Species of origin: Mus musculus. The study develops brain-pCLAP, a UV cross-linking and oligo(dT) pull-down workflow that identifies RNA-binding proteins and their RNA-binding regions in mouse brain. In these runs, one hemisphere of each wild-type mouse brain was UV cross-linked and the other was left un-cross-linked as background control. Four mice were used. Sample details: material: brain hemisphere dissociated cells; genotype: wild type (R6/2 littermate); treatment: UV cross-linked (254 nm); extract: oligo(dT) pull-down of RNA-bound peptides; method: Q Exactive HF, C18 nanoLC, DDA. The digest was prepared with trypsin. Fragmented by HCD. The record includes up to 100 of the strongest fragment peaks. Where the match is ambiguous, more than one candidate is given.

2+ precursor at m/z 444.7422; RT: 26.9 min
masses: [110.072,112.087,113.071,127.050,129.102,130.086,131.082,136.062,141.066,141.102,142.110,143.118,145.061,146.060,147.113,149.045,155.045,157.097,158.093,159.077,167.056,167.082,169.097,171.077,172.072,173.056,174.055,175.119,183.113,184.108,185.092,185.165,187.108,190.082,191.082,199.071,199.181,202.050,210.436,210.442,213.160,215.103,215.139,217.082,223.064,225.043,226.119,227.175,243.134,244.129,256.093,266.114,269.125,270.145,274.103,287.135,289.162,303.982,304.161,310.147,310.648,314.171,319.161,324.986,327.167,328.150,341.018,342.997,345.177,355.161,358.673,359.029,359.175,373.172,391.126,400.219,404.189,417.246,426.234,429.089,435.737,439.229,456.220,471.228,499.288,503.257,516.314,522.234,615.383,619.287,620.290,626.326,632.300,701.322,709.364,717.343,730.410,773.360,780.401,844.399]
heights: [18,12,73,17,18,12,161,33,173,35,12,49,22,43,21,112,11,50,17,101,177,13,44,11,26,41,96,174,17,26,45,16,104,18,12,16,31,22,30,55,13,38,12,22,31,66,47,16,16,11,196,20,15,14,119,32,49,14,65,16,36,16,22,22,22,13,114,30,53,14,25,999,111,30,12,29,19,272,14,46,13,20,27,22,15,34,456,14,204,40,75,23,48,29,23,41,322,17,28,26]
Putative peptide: GTDVVLER (confident, 99%)
Modifications: none
Calculated mass: 887.4712 Da
Precursor error: -1.6 ppm
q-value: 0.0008
Protein match: Intracellular hyaluronan-binding protein 4 (Habp4, Q9JKS5)
Position in protein: 134-141
Organism: Mus musculus
Observed mass: 887.470 Da
Assignments: imm(R-17) = 112.09, a2 = 131.08, b2-18 = 141.07, y1-17 = 158.09, b2 = 159.08, y1 = 175.12, b3-18 = 256.09, b3 = 274.10, y2-17 = 287.14, y2 = 304.16, int DVV = 314.17, a4 = 345.18, b4-18 = 355.16, b4 = 373.17, y3-17 = 400.22, y3 = 417.25, precursor-18^2+ = 435.74, y4-17 = 499.29, y4 = 516.31, y5 = 615.38, y6 = 730.41